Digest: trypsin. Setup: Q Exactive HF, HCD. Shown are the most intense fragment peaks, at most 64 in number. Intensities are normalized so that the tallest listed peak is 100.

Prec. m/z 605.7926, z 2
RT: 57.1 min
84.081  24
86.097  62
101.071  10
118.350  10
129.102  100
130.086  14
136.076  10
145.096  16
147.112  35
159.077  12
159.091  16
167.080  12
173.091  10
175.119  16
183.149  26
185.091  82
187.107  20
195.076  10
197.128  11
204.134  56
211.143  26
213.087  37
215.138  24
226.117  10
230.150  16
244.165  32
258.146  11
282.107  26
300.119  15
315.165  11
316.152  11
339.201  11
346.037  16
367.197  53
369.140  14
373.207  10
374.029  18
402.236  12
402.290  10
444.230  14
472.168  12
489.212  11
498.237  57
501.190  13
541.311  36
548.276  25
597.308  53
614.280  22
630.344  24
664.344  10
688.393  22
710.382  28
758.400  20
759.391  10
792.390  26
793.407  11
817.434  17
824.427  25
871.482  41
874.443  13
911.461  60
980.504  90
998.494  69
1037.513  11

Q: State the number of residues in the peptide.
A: A total of 11 residues.

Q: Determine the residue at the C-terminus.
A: It is lysine (K).

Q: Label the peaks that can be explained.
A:
- y1, 147.11
- y2, 204.13
- y3, 367.20
- y4, 498.24
- y5, 597.31
- y6, 710.38
- y7, 824.43
- y8, 911.46
- y9, 998.49
- y10++, 548.28
- b2, 213.09
- b3, 300.12
- b5, 501.19
- b6, 614.28
- y1-H2O, 129.10
- y1-NH3, 130.09
- y2-NH3, 187.11
- b2-H2O, 195.08
- b3-H2O, 282.11
- b4-H2O, 369.14
- a2, 185.09
- internal SNI, 315.17
- K-NH3 immonium, 84.08
- L/I immonium, 86.10
- Y immonium, 136.08

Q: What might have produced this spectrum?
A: DPSSNIVMYGK
Posterior probability: 99%

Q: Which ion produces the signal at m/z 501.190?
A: The ion b5 accounts for m/z 501.190: the first 5 residues (DPSSN), charge 1+.

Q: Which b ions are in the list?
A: b2, b3, b5 and b6.

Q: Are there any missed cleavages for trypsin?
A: No.

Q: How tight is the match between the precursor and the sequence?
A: The error is +0.6 ppm relative to the theoretical m/z of 605.7923.